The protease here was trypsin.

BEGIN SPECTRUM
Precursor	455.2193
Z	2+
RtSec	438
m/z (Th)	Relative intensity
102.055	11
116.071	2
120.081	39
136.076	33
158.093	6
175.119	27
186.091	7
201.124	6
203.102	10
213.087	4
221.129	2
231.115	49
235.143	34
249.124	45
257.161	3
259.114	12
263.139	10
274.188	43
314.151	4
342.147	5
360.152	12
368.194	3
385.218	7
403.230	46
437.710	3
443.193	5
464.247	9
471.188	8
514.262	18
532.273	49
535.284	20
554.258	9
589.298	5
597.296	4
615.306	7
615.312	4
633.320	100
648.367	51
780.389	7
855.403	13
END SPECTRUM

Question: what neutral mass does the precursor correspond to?
The calculation (m/z − 1.00728) × 2 returns 908.424 Da.

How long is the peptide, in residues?
Peptide length = 7 residues.

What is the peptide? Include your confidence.
EFTEEVR [very high]

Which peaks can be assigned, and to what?
102.055 a1, 120.081 imm(F), 158.093 y1-NH3, 175.119 y1, 249.124 a2, 257.161 y2-NH3, 274.188 y2, 360.152 b3-H2O, 385.218 y3-H2O, 403.230 y3, 514.262 y4-H2O, 532.273 y4, 615.312 y5-H2O, 633.320 y5, 780.389 y6